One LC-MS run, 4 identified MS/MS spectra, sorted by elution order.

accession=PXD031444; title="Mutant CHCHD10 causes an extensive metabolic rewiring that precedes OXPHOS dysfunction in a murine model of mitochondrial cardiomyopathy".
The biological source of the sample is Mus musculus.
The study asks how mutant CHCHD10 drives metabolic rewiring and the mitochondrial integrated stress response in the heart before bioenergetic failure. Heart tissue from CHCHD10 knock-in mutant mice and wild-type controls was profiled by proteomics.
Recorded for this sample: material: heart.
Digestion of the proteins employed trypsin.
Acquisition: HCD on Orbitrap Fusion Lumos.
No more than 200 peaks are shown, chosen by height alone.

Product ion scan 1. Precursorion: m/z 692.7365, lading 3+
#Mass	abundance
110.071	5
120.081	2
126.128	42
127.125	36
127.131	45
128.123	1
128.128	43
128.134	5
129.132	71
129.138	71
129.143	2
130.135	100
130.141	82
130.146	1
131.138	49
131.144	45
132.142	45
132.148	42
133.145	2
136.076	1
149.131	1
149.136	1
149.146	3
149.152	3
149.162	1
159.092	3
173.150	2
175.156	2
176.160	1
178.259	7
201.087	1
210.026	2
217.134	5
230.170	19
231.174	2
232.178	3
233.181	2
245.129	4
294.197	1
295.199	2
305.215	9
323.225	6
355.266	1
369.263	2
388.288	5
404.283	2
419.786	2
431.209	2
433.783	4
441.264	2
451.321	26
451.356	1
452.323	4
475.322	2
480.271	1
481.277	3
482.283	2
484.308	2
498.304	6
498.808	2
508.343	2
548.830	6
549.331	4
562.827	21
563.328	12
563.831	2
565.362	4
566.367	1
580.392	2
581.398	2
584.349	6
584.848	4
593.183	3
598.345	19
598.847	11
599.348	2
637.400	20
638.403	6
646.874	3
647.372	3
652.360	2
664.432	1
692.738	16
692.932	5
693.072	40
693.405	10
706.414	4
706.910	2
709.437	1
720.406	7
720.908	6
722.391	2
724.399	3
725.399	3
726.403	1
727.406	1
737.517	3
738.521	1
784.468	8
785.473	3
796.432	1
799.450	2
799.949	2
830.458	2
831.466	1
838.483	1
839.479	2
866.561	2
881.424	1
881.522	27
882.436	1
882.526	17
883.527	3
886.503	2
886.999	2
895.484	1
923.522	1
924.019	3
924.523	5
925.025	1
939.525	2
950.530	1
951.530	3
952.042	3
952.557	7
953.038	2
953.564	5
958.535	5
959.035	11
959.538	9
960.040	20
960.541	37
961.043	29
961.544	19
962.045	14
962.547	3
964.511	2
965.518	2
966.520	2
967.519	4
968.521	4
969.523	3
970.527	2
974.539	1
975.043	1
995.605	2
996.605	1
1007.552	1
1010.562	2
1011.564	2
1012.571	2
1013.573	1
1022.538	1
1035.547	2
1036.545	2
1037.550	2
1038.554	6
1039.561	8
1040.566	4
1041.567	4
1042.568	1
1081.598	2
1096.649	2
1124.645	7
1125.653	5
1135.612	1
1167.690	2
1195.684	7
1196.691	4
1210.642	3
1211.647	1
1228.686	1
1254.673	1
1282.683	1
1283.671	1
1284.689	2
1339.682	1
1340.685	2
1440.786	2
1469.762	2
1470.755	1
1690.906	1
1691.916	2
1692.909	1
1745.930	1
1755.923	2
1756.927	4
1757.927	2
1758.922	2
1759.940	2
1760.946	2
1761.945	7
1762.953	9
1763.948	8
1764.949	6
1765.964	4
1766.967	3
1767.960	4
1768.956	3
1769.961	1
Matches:
1. (+304.21)-K(+304.21)EEEAPFWK(+304.21): 99%
Modifications: a TMTpro tag on the N-terminus, a TMTpro tag on K1 and a TMTpro tag on K9
Molecular formula: C79[13C]21H153N15[15N]6O25
Monoisotopic mass: 2075.1873 Da
Error: +0.2 ppm
Explained intensity: 65%
Cleavages seen: 8 of 8
From protein: Uncharacterized protein C1orf198 homolog (Q8C3W1)
Peaks accounted for: 451.321 [y1] | 637.400 [y2] | 784.468 [y3] | 881.522 [y4] | 441.264 [y4++] | 952.557 [y5] | 1081.598 [y6] | 1210.642 [y7] | 1339.682 [y8] | 737.517 [b1] | 369.263 [b1++] | 866.561 [b2] | 433.783 [b2++] | 995.605 [b3] | 498.304 [b3++] | 1124.645 [b4] | 562.827 [b4++] | 1195.684 [b5] | 598.345 [b5++] | 646.874 [b6++] | 720.406 [b7++] | 1096.649 [a4] | 1167.690 [a5] | 692.738 [prec+++] | 431.209 [internal PFW] | 120.081 [Imm-F] | 159.092 [Imm-W] | 305.215 [whole tag] | 126.128 [reporter] | 127.125 [reporter] | 127.131 [reporter] | 128.123 [reporter] | 128.128 [reporter] | 128.134 [reporter] | 129.132 [reporter] | 129.138 [reporter] | 129.143 [reporter] | 130.135 [reporter] | 130.141 [reporter] | 130.146 [reporter] | 131.138 [reporter] | 131.144 [reporter] | 132.142 [reporter] | 132.148 [reporter] | 133.145 [reporter] | 452.323 [y1 13C] | 498.808 [b3++ 13C] | 563.328 [b4++ 13C] | 563.831 [b4++ 13C2] | 598.847 [b5++ 13C] | 599.348 [b5++ 13C2] | 638.403 [y2 13C] | 647.372 [b6++ 13C] | 720.908 [b7++ 13C] | 738.521 [b1 13C] | 785.473 [y3 13C] | 882.526 [y4 13C] | 883.527 [y4 13C2] | 953.564 [y5 13C] | 996.605 [b3 13C] | 1125.653 [b4 13C] | 1196.691 [b5 13C] | 1211.647 [y7 13C] | 1340.685 [y8 13C]

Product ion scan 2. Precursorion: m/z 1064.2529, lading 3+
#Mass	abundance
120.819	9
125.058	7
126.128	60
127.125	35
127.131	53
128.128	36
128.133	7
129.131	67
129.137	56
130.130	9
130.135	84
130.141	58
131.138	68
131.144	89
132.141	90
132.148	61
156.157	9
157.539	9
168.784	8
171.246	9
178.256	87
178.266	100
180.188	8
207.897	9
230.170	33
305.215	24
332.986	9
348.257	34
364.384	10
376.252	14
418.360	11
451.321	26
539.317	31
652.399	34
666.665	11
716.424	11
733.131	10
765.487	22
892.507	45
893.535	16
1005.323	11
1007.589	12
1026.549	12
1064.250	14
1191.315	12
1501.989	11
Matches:
1. (+304.21)-AYLLQNLNEEGSTEK(+304.21)PSQEK(+304.21): 90%
Modifications: a TMTpro tag on the N-terminus, a TMTpro tag on K15 and a TMTpro tag on K20
Molecular formula: C121[13C]21H231N29[15N]6O46
Monoisotopic mass: 3189.7339 Da
Error: +0.9 ppm
Explained intensity: 73%
Cleavages seen: 8 of 19
From protein: E3 ubiquitin-protein ligase UBR4 (Ubr4, A2AN08)
Peaks accounted for: 451.321 [y1] | 892.507 [y5] | 376.252 [b1] | 539.317 [b2] | 652.399 [b3] | 765.487 [b4] | 893.535 [b5] | 1007.589 [b6] | 348.257 [a1] | 1064.250 [prec+++] | 305.215 [whole tag] | 126.128 [reporter] | 127.125 [reporter] | 127.131 [reporter] | 128.128 [reporter] | 128.133 [reporter] | 129.131 [reporter] | 129.137 [reporter] | 130.130 [reporter] | 130.135 [reporter] | 130.141 [reporter] | 131.138 [reporter] | 131.144 [reporter] | 132.141 [reporter] | 132.148 [reporter]

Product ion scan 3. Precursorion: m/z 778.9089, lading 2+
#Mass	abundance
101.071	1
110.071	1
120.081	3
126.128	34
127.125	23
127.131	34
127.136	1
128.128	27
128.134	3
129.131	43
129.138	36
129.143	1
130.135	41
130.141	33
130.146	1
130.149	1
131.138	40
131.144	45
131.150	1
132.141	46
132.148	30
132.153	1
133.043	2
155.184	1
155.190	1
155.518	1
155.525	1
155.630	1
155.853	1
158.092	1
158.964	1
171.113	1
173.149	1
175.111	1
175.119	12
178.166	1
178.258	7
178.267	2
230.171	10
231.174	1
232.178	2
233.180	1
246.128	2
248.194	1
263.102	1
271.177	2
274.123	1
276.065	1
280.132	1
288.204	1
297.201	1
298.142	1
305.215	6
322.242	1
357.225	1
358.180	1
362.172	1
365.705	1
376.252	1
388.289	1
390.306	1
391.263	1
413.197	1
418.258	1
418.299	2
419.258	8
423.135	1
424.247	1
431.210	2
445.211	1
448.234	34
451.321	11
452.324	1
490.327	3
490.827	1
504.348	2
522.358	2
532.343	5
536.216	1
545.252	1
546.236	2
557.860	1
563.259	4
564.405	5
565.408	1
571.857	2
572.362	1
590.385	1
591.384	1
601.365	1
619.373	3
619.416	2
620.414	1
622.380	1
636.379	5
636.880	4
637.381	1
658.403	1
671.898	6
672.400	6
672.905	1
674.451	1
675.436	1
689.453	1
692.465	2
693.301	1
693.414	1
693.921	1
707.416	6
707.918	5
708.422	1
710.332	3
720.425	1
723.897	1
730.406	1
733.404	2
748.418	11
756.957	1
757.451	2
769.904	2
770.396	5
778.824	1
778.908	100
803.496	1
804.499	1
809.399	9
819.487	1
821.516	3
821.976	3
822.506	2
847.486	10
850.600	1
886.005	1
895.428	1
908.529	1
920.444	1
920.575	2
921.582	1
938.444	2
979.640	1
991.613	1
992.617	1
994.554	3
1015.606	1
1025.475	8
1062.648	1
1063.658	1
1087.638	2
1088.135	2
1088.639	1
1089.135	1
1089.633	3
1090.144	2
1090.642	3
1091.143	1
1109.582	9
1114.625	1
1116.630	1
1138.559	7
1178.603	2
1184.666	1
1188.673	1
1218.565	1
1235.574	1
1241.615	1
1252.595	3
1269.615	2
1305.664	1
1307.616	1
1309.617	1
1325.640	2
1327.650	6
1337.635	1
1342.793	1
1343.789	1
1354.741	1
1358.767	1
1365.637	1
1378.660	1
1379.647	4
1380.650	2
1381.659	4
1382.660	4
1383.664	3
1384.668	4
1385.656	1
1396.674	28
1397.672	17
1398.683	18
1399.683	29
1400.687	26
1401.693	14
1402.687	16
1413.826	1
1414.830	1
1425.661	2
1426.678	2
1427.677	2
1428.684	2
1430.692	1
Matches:
1. (+304.21)-NLSEVFDC(+57.02)IR: 99%
Modifications: a TMTpro tag on the N-terminus and carbamidomethylation on C8
Molecular formula: C61[13C]7H110N16[15N]2O21S
Monoisotopic mass: 1555.7989 Da
Error: +2.8 ppm
Explained intensity: 66%
Cleavages seen: 9 of 9
From protein: Kelch-like protein 41 (Klhl41, A2AUC9)
Peaks accounted for: 175.119 [y1] | 288.204 [y2] | 448.234 [y3] | 563.259 [y4] | 710.332 [y5] | 809.399 [y6] | 938.444 [y7] | 1025.475 [y8] | 1138.559 [y9] | 419.258 [b1] | 532.343 [b2] | 619.373 [b3] | 748.418 [b4] | 847.486 [b5] | 994.554 [b6] | 1109.582 [b7] | 1269.615 [b8] | 158.092 [y1-NH3] | 271.177 [y2-NH3] | 431.210 [y3-NH3] | 545.252 [y4-H2O] | 546.236 [y4-NH3] | 693.301 [y5-NH3] | 601.365 [b3-H2O] | 730.406 [b4-H2O] | 1252.595 [b8-NH3] | 391.263 [a1] | 504.348 [a2] | 591.384 [a3] | 720.425 [a4] | 819.487 [a5] | 1241.615 [a8] | 769.904 [prec-H2O++] | 770.396 [prec-NH3++] | 778.908 [prec++] | 362.172 [internal VFD] | 423.135 [internal FDC(+57.02)] | 536.216 [internal FDC(+57.02)I] | 120.081 [Imm-F] | 133.043 [Imm-C(cam)] | 305.215 [whole tag] | 126.128 [reporter] | 127.125 [reporter] | 127.131 [reporter] | 127.136 [reporter] | 128.128 [reporter] | 128.134 [reporter] | 129.131 [reporter] | 129.138 [reporter] | 129.143 [reporter] | 130.135 [reporter] | 130.141 [reporter] | 130.146 [reporter] | 131.138 [reporter] | 131.144 [reporter] | 131.150 [reporter] | 132.141 [reporter] | 132.148 [reporter] | 132.153 [reporter]
Likely also present: (+304.21)-LK(+304.21)EYEAAVEQLK(+304.21) (3+, m/z 778.47): 451.321 [y1] | 564.405 [y2] | 692.465 [y3] | 850.600 [b2] | 920.575 [y5] | 979.640 [b3] | 991.613 [y6] | 1062.648 [y7] | 1342.793 [b6] | 1413.826 [b7]

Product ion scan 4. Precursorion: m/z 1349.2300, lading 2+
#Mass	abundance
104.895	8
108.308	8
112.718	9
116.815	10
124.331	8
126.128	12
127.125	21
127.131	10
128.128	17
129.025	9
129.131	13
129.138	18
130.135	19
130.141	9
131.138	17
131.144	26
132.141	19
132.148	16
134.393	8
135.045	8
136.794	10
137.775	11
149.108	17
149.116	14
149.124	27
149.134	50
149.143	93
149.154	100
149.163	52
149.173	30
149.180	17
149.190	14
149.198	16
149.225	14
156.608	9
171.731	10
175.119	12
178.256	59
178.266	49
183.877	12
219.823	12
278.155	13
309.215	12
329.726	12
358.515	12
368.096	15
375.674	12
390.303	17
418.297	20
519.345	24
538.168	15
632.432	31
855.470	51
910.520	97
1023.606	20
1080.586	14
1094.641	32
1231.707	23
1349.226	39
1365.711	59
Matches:
1. (+304.21)-LTLYDIAHTPGVAADLSHIETR: 90%
Modifications: a TMTpro tag on the N-terminus
Molecular formula: C114[13C]7H194N30[15N]2O37
Monoisotopic mass: 2696.4458 Da
Error: -0.1 ppm
Explained intensity: 44%
Cleavages seen: 10 of 21
From protein: Malate dehydrogenase, mitochondrial (Mdh2, P08249)
Peaks accounted for: 175.119 [y1] | 855.470 [y7] | 1365.711 [y13] | 418.297 [b1] | 519.345 [b2] | 632.432 [b3] | 910.520 [b5] | 1023.606 [b6] | 1094.641 [b7] | 1231.707 [b8] | 390.303 [a1] | 1349.226 [prec++] | 126.128 [reporter] | 127.125 [reporter] | 127.131 [reporter] | 128.128 [reporter] | 129.131 [reporter] | 129.138 [reporter] | 130.135 [reporter] | 130.141 [reporter] | 131.138 [reporter] | 131.144 [reporter] | 132.141 [reporter] | 132.148 [reporter]